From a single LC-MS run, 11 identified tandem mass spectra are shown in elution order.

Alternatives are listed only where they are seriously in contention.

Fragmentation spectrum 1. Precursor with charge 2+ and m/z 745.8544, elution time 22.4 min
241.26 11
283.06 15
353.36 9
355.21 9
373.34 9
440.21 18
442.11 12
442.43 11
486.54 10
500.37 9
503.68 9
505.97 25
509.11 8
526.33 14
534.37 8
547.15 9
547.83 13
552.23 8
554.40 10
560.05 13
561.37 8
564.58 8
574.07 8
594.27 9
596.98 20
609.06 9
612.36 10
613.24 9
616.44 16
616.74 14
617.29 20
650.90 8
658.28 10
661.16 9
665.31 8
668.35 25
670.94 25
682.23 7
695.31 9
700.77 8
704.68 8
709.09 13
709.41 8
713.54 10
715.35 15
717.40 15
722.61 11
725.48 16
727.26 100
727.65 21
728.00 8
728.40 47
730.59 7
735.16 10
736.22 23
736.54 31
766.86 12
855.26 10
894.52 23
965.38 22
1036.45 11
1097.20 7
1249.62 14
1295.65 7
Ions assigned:
- y_9, 894.52
- y_10, 965.38
- y_11, 1036.45
- y_12++, 554.40
- y_14, 1249.62
- b_6, 526.33
- b_8, 668.35
- b_9, 725.48
- p-H2O++, 736.54
Proposed peptide: LQAAAAAAGSSSDQDK (probable)

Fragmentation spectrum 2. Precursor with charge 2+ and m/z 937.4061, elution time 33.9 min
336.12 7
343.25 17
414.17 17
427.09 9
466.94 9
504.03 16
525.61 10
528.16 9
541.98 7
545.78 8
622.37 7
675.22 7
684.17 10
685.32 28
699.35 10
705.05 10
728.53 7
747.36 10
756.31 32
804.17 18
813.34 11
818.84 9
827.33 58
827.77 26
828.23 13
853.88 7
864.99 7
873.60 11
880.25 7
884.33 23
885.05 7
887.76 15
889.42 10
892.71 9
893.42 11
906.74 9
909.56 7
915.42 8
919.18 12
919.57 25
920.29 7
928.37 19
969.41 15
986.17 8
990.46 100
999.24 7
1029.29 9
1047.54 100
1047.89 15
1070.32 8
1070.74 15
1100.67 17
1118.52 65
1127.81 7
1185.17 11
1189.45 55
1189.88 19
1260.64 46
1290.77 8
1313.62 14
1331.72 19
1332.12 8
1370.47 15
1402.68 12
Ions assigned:
- y_9, 747.36
- y_10, 804.17
- y_12, 990.46
- y_13, 1047.54
- y_14, 1118.52
- y_15, 1189.45
- y_16, 1260.64
- y_17, 1331.72
- y_18, 1402.68
- b_8, 685.32
- b_9, 756.31
- b_10, 827.33
- b_11, 884.33
- b_13, 1070.32
- b_17, 1370.47
- y_11-H2O, 915.42
- y_17-H2O, 1313.62
- p-H2O++, 928.37
Proposed peptide: AEAEAAAAAAGGEGGGEGGGEGK (secure)

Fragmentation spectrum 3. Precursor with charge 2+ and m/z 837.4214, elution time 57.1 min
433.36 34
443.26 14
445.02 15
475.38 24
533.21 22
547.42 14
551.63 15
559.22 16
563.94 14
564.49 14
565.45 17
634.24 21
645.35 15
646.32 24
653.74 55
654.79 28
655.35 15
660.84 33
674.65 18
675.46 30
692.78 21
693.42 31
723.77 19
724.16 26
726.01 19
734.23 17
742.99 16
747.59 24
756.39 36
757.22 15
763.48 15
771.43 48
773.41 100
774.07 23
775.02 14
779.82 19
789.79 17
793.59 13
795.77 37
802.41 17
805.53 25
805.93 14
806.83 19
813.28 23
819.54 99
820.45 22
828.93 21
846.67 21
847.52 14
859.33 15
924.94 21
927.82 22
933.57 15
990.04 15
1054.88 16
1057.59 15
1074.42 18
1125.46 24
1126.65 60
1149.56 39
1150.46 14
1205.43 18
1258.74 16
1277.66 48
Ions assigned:
- y_5, 475.38
- y_10, 846.67
- y_11, 933.57
- y_13, 1149.56
- y_14, 1277.66
- b_11, 1057.59
- y_10 isotope, 847.52
- y_13 isotope, 1150.46
Proposed peptide: VPTVQTDSSAAAAAATGR (probable)

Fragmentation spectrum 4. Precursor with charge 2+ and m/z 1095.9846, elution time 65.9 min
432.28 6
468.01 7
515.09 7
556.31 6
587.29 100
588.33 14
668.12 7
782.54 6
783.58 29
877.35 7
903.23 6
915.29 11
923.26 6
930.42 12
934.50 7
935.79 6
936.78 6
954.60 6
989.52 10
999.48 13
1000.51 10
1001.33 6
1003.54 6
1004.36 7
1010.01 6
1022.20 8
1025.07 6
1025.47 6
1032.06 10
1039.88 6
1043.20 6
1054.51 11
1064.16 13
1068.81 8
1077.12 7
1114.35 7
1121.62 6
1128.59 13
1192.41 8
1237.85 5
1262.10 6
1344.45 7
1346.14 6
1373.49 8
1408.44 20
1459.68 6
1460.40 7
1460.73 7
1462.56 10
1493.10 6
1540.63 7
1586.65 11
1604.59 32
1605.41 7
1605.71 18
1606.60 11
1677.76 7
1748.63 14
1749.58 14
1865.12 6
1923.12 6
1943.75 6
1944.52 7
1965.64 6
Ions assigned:
- y_5, 587.29
- y_7, 783.58
- y_9, 999.48
- y_10, 1128.59
- y_13, 1459.68
- y_15, 1677.76
- y_16, 1748.63
- y_19++, 989.52
- y_20++, 1025.07
- b_13, 1192.41
- b_15, 1408.44
- b_17, 1604.59
- b_20, 1943.75
- b_11-H2O, 930.42
- b_17-H2O, 1586.65
- y_5 isotope, 588.33
- y_9 isotope, 1000.51
- b_17 isotope, 1605.41
- y_16 isotope, 1749.58
Proposed peptide: AAAGGDAAM[Oxidation]DTDETDPVPEITK (secure)

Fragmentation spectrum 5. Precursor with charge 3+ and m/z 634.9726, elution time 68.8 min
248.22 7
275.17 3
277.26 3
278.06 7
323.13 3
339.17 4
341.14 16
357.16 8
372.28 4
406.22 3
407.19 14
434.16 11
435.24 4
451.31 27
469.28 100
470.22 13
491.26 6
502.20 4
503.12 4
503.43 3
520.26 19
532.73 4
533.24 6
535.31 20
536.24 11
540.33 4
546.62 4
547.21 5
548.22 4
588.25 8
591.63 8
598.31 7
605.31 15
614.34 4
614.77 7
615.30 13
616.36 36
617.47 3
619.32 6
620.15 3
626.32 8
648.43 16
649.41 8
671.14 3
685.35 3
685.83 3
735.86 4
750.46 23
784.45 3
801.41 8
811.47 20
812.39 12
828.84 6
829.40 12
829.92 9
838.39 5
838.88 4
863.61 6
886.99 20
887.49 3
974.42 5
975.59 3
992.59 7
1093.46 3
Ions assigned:
- y_2, 248.22
- y_4, 434.16
- y_5, 535.31
- y_6, 648.43
- y_7, 811.47
- y_8, 974.42
- y_15+++, 591.63
- y_14-NH3++ or y_14-H2O++, 829.40
- y_4 isotope, 435.24
- y_6 isotope, 649.41
- y_7 isotope, 812.39
- y_8 isotope, 975.59
Proposed peptide: MPESQKDIYYITGETK (probable)

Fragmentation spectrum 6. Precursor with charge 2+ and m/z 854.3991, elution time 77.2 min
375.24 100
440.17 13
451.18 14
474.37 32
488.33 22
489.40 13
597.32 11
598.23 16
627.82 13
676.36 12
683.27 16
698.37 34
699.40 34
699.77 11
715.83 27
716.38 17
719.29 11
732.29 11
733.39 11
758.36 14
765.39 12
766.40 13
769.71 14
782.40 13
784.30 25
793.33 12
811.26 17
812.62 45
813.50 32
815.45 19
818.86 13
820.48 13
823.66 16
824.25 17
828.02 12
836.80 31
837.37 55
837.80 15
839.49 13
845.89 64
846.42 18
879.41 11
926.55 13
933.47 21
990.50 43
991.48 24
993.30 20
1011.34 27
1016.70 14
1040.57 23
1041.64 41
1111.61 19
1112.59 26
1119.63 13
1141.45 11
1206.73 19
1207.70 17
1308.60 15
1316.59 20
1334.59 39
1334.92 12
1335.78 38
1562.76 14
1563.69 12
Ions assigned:
- y_5, 488.33
- y_7, 698.37
- y_8, 812.62
- y_10, 1040.57
- y_11, 1111.61
- b_5, 597.32
- b_13, 1334.59
- b_9-NH3, 993.30
- b_13-H2O, 1316.59
- p-H2O++, 845.89
Proposed peptide: YDC[Carbamidomethyl]SAADINPIGGINK (probable)

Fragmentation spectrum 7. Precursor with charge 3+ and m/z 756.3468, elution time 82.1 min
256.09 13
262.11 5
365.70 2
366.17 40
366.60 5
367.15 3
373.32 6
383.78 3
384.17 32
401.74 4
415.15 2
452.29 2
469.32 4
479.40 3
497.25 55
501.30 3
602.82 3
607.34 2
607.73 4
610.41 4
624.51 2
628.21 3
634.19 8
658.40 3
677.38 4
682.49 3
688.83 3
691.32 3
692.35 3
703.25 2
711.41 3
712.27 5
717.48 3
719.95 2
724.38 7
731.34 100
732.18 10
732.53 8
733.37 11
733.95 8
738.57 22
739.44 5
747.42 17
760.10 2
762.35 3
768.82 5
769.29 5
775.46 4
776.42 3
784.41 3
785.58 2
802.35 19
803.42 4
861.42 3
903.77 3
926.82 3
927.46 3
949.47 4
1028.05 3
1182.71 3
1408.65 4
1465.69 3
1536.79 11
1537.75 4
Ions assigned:
- y_2, 262.11
- y_5, 634.19
- y_6, 731.34
- y_6++, 366.17
- y_7, 802.35
- y_7++, 401.74
- y_8, 949.47
- b_7, 677.38
- b_9++, 452.29
- b_12++, 602.82
- b_15, 1465.69
- b_15++, 733.37
- b_16, 1536.79
- b_16++, 768.82
- y_7-H2O, 784.41
- b_15-H2O++, 724.38
- y_6 isotope, 732.18
- y_7 isotope, 803.42
- b_16 isotope, 1537.75
Proposed peptide: KFGGDATLIGDEGGFAPPC[Carbamidomethyl]DSR (probable)

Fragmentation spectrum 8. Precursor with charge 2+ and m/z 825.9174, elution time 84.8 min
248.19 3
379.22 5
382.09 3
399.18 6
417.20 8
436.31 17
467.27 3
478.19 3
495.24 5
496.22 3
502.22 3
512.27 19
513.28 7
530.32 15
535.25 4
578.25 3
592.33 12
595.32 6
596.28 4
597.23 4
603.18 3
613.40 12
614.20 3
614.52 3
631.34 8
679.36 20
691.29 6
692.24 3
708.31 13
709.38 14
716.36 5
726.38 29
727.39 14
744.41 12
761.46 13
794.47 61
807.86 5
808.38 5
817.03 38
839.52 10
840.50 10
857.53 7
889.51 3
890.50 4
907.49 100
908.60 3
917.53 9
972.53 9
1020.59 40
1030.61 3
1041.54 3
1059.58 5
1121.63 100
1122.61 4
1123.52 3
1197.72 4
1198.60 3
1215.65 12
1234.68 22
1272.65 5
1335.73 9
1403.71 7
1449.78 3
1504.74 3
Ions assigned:
- y_2, 248.19
- y_3, 379.22
- y_4, 436.31
- y_5, 535.25
- y_6, 592.33
- y_7, 679.36
- y_8, 794.47
- y_9, 907.49
- y_10, 1020.59
- y_11, 1121.63
- y_12, 1234.68
- y_13, 1335.73
- y_14, 1449.78
- b_4, 417.20
- b_5, 530.32
- b_6, 631.34
- b_7, 744.41
- b_8, 857.53
- b_9, 972.53
- b_10, 1059.58
- b_12, 1215.65
- b_13, 1272.65
- b_14, 1403.71
- b_15, 1504.74
- y_9-H2O, 889.51
- y_9-NH3, 890.50
- b_4-H2O, 399.18
- b_5-H2O, 512.27
- b_6-H2O, 613.40
- b_7-H2O, 726.38
- b_8-H2O, 839.52
- b_10-H2O, 1041.54
- b_12-H2O, 1197.72
- a_5, 502.22
- p-H2O++, 817.03
- b_6-H2O isotope, 614.20
- y_9 isotope, 908.60
- y_11 isotope, 1122.61
Proposed peptide: SNNTLTIIDSGVGMTK (secure)

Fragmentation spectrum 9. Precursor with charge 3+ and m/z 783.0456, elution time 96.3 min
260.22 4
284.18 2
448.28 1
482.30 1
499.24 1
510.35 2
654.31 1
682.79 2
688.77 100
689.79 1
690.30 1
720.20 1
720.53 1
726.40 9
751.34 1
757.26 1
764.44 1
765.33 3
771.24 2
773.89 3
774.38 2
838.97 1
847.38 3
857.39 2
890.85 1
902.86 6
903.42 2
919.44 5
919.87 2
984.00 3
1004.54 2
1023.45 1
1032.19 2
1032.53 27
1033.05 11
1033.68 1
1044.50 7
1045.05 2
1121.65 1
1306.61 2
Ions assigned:
- y_2, 260.22
- y_10, 1004.54
- y_16++, 847.38
- y_18++, 919.44
- y_19++, 984.00
- y_20++, 1032.53
- y_20+++, 688.77
- b_3, 284.18
- b_5, 510.35
- b_21++, 1044.50
- y_15-H2O++, 774.38
- b_8-NH3, 765.33
Proposed peptide: LGLPEGSQPMSFVFHGGSGSDIK (probable)

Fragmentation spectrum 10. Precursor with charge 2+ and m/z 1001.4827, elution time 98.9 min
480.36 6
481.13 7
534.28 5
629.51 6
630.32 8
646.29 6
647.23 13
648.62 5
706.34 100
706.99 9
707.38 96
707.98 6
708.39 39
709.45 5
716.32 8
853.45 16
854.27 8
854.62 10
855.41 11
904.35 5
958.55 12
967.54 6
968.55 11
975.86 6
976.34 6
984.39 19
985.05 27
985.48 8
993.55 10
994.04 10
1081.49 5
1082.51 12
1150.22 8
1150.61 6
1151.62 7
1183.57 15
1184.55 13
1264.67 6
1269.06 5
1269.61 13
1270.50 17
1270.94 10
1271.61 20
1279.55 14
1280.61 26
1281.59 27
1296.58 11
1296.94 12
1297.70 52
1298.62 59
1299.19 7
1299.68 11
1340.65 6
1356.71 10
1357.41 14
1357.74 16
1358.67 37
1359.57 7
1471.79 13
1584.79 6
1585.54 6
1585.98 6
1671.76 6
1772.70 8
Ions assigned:
- y_4, 480.36
- y_6, 706.34
- y_7, 853.45
- y_8, 967.54
- y_9, 1081.49
- y_11, 1269.61
- y_12, 1356.71
- b_6, 646.29
- b_12, 1296.58
- b_6-NH3, 629.51
- b_7-NH3, 716.32
- b_9-NH3, 904.35
- b_12-NH3, 1279.55
- y_7 isotope, 854.27
Proposed peptide: AAYINLSSTNNFPEFTGR (probable)

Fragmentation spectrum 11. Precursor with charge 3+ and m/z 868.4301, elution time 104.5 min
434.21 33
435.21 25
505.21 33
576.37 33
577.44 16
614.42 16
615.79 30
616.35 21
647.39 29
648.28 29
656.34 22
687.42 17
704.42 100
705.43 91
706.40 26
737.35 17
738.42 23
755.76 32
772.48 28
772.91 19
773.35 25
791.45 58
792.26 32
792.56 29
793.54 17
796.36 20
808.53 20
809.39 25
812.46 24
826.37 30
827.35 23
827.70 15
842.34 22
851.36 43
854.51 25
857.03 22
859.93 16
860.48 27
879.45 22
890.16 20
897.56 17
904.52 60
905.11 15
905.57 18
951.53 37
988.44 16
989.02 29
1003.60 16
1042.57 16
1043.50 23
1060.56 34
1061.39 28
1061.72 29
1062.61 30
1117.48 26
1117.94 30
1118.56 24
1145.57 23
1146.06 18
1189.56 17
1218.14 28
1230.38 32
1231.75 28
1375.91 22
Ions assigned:
- y_4, 434.21
- y_5, 505.21
- y_6, 576.37
- y_7, 647.39
- y_8, 704.42
- y_9, 791.45
- y_10, 904.52
- y_11, 1003.60
- b_6, 656.34
- b_8, 826.37
- b_9, 897.56
- b_11, 1117.48
- y_8-NH3, 687.42
- b_8-H2O, 808.53
- b_8-NH3, 809.39
- b_9-H2O, 879.45
- y_18++ or b_16++, 772.48
- b_10-H2O or y_12-H2O, 1042.57
- b_10-NH3 or y_12-NH3, 1043.50
- b_10 or y_12, 1060.56
- y_6 isotope, 577.44
- y_9 isotope, 792.26
Proposed peptide: SINPDEAVAYGAAVQGGVLSGAAADATK (secure)

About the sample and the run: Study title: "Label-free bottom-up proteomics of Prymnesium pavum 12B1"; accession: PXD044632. Sample species: Prymnesium parvum. Sample details: strain: 12B1; material: lyophilized cell pellet; extract: tryptic peptides (urea/SDS lysate). Protease for the digest: trypsin. The peptide ions were fragmented by CID; the mass spectrometer was Orbitrap Fusion. Low-resolution MS/MS; allow 0.5 m/z on fragment masses.